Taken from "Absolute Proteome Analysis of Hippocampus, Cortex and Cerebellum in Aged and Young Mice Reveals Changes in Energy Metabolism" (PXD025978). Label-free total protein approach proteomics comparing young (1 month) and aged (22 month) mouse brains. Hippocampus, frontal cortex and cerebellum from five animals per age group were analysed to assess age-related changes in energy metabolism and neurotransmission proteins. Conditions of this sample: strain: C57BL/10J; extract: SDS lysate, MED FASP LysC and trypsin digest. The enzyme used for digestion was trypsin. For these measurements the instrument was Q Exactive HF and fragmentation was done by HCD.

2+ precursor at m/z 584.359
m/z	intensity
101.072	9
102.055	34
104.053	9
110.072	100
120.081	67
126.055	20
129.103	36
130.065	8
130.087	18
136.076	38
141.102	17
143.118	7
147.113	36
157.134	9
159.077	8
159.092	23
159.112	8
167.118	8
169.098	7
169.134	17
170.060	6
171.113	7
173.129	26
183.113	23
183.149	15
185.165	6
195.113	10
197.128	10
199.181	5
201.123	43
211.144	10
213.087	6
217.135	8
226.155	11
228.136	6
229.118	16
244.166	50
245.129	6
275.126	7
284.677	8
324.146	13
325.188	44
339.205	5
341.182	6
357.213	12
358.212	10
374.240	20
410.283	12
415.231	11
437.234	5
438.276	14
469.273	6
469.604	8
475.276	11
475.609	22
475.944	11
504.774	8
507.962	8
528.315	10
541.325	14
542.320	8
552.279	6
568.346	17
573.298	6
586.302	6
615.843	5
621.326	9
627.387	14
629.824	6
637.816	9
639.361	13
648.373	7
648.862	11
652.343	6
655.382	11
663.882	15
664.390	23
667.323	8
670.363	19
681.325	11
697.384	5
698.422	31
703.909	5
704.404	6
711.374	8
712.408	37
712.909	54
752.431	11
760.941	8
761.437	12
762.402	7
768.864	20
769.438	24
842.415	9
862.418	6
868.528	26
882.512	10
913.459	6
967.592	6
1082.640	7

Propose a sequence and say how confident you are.
LSVGIAVLGNPK [99%]

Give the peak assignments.
- y1, 147.11
- y2, 244.17
- y3, 358.21
- y4, 415.23
- y5, 528.32
- y6, 627.39
- y7, 698.42
- y9, 868.53
- y10, 967.59
- b2, 201.12
- b4, 357.21
- y1-H2O, 129.10
- y1-NH3, 130.09
- y2-H2O, 226.16
- y3-NH3, 341.18
- b2-H2O, 183.11
- b4-H2O, 339.21
- a2, 173.13
Probably co-isolated: LDPPPFSLIVETRHK, 3+, precursor 583.66. Ions: b2 229.12, y4 541.33, y5 670.36, y6 769.44, y7 882.51, y9 1082.64